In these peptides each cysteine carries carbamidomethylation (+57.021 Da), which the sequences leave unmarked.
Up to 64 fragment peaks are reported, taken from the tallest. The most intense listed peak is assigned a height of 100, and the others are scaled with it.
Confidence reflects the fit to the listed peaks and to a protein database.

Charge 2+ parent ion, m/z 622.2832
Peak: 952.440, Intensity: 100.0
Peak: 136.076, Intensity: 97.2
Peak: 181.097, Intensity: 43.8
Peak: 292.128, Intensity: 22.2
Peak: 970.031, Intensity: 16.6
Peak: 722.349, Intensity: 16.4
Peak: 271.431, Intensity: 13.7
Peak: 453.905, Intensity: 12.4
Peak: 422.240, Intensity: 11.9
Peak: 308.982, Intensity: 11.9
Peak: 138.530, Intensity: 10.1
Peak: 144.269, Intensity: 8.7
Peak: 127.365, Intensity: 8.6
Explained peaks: y3 +QFK at 422.240 | y6 +NAD at 722.349 | y8 +TE at 952.440 | b2 +YQ at 292.128 | imm Y at 136.076
Best match: YQTENADQFK, highly likely, 90%
Formula: C54H78N14O20
Calculated mass: 1242.5517 Da
Bond coverage: 3 of 9
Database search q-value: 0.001
Source protein: NADH-cytochrome b5 reductase (LOC113508463, A0A7E5X2B7)
Position in protein: 245-254

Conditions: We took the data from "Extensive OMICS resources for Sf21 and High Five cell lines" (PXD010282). The study's record names Spodoptera frugiperda and Trichoplusia ni. Experimental condition: strain: High Five; material: cells; extract: tryptic peptides, high pH reversed-phase prefractionated; method: MaxQuant Andromeda peak list, HCD FTMS. Digestion: trypsin. Multiply charged fragments may be listed at their singly charged m/z, since the data were charge-deconvoluted.